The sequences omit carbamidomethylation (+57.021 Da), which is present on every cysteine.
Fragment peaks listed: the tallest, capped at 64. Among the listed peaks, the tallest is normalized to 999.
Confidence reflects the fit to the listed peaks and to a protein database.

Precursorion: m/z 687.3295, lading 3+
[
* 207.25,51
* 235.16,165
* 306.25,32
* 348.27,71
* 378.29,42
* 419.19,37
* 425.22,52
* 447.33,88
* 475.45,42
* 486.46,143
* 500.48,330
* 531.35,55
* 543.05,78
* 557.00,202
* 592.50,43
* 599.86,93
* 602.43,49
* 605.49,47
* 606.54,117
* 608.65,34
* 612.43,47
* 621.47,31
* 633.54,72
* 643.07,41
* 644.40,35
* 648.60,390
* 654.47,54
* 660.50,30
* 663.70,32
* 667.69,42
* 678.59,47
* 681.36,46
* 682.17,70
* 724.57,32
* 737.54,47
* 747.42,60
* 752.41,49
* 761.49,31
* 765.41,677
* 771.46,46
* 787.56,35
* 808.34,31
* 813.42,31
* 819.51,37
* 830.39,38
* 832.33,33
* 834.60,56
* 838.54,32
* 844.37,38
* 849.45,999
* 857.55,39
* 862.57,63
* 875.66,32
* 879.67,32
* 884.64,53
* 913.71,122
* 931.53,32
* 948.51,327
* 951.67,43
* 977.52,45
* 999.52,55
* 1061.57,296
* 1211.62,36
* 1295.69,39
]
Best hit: YAGTKEDPHLVPSTEEMR (prob. 0.99)
Mods: none | Molecular formula: C88H138N24O31S | Calculated monoisotopic mass: 2058.9681 Da | Precursor mass error: -0.7 ppm | Intensity explained: 68% | Observed mass: 2058.967 Da
What each peak is:
a2	207.25
b2	235.16
y2	306.25
y7++	425.22
b9++	500.48
y9++	531.35
b10++ or y14+++	557.00
y10++	599.86
b11++	606.54
y11++	648.60
b7-H2O	747.42
y6	752.41
b7	765.41
b15++	813.42
y7	849.45
b8	862.57
y16++	913.71
y8	948.51
b9	999.52
y9	1061.57
b11	1211.62
y11	1295.69

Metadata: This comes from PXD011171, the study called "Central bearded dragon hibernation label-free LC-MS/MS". The origin of the sample is Pogona vitticeps. Proteins were subjected to digestion with trypsin. The instrument in this experiment was Orbitrap Fusion Lumos. Fragments were measured at unit resolution, so match them within 0.5 m/z.